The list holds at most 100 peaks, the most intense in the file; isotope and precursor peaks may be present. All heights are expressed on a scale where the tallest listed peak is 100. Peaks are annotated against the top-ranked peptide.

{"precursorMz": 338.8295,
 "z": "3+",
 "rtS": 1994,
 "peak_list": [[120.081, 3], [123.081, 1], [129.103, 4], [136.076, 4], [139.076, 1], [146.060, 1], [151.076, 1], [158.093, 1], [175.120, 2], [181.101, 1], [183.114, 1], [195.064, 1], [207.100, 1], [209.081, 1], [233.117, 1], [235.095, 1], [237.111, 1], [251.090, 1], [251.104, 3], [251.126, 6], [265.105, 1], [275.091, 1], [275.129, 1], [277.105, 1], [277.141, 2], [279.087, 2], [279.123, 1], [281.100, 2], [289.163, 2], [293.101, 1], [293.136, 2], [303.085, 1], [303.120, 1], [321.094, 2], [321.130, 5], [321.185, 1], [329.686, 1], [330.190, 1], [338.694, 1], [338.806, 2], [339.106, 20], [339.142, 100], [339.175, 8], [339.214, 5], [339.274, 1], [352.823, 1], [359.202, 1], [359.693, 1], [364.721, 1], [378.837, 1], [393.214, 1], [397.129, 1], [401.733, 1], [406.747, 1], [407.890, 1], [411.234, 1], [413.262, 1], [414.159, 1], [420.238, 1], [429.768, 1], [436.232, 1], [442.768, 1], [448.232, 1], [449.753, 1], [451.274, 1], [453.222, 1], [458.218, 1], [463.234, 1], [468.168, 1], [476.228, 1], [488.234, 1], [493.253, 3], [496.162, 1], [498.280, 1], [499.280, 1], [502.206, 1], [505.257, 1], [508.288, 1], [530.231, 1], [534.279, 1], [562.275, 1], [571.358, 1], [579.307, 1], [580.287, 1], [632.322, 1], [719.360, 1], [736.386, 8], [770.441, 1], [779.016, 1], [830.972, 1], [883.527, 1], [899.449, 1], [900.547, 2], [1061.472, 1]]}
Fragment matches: 120.081 immonium F, 136.076 immonium Y, 158.093 y1-NH3, 175.120 y1, 251.104 a2, 289.163 y3, 359.693 y7-H2O++, 436.232 y4, 448.232 int(SRGF), 476.228 y5-NH3, 493.253 y5, 632.322 y6-NH3, 719.360 y7-NH3, 736.386 y7, 899.449 y8
Ranking:
* DYSRGFGGR (prob. 0.99)
PTMs: none
Calculated mass: 1013.4679 Da
Explained intensity: 13%
Backbone bonds with an ion: 6 of 8
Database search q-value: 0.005

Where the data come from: This one is from Homo sapiens. Sample conditions: material: lung tumor tissue; clinical group: non-small cell lung carcinoma; extract: MHC class I immunoprecipitation (W6/32), eluted peptides. No digest: the peptides were measured without adding a protease. Mass spectrometer: orbitrap.